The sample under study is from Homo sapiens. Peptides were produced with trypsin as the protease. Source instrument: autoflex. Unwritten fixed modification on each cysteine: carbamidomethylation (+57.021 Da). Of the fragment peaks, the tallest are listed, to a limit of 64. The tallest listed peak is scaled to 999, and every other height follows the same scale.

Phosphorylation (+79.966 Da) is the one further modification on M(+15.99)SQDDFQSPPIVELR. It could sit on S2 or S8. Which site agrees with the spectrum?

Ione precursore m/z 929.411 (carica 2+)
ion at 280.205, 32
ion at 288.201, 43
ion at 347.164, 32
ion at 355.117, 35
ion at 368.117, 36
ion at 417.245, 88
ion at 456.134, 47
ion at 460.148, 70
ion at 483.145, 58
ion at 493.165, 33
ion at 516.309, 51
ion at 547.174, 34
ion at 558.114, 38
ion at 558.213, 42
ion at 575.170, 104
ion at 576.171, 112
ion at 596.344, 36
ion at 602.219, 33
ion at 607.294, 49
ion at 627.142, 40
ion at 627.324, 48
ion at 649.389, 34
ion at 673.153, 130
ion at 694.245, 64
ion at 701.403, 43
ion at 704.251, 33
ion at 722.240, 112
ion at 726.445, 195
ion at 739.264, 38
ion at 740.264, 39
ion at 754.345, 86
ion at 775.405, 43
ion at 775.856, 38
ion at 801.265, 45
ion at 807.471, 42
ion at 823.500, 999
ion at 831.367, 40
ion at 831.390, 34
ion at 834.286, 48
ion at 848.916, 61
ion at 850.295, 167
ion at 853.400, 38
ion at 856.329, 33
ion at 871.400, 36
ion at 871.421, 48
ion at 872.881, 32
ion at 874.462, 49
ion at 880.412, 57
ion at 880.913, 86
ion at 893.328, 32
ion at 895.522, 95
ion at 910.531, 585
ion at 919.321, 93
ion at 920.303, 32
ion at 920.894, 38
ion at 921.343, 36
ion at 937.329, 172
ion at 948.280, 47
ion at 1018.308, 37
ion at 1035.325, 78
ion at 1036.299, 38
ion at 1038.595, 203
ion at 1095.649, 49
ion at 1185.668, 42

The modification is placed on S2, which gives M(+15.99)S(+79.97)QDDFQSPPIVELR. Fits S2, not S8: b5 at 673.153, y8 at 910.531 and y9 at 1038.595.

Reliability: 99%
Fragment ions: 288.201 is y2 | 417.245 is y3 | 460.148 is b4-98 | 516.309 is y4 | 575.170 is b5-98 | 649.389 is internal PPIVEL | 673.153 is b5 | 722.240 is b6-98 | 726.445 is y6 | 823.500 is y7 | 850.295 is b7-98 | 880.412 is p-98^2 | 880.913 is p-98^2 M+1 | 910.531 is y8 | 920.894 is p-17^2 | 937.329 is b8-98 | 948.280 is b7 | 1035.325 is b8 | 1038.595 is y9 | 1185.668 is y10